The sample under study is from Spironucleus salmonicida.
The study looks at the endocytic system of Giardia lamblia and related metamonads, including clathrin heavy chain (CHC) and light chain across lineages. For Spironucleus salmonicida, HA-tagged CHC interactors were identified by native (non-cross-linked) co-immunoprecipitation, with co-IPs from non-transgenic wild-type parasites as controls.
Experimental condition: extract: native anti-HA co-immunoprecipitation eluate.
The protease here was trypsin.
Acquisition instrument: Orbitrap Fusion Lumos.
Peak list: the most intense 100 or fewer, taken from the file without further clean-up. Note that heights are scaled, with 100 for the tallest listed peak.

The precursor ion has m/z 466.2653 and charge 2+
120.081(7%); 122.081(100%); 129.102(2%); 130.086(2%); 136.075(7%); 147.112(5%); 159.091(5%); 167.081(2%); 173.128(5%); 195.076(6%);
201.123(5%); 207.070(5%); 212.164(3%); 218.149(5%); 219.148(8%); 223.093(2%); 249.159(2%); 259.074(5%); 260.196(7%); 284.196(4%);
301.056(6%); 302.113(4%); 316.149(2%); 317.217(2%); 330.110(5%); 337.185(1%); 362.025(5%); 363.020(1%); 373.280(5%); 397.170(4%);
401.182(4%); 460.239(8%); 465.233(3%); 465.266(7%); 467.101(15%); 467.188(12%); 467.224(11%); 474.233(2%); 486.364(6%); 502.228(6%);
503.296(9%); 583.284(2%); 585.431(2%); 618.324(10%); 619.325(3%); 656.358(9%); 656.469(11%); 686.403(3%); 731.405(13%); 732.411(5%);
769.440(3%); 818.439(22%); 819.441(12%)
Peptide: ISIDWVAK (99%)
PTMs: none
Elemental formula: C44H70N10O12
Mass error: -1.5 ppm
Share of listed intensity explained: 29%
Bonds covered: 7 of 7
Protein: Dynein heavy chain (SS50377_15593, V6LJN2)
Position in protein: 3519-3526
Protein's organism: Spironucleus salmonicida
Observed mass: 930.516 Da
Residues whose order the peaks leave open: none
Ions assigned:
  129.102 y_1-H2O
  130.086 y_1-NH3
  147.112 y_1
  159.091 W immonium
  173.128 a_2
  201.123 b_2
  218.149 y_2
  316.149 int SID
  317.217 y_3
  401.182 int DWV
  502.228 int SIDW
  503.296 y_4
  618.324 y_5
  619.325 y_5 iso1
  731.405 y_6
  732.411 y_6 iso1
  818.439 y_7
  819.441 y_7 iso1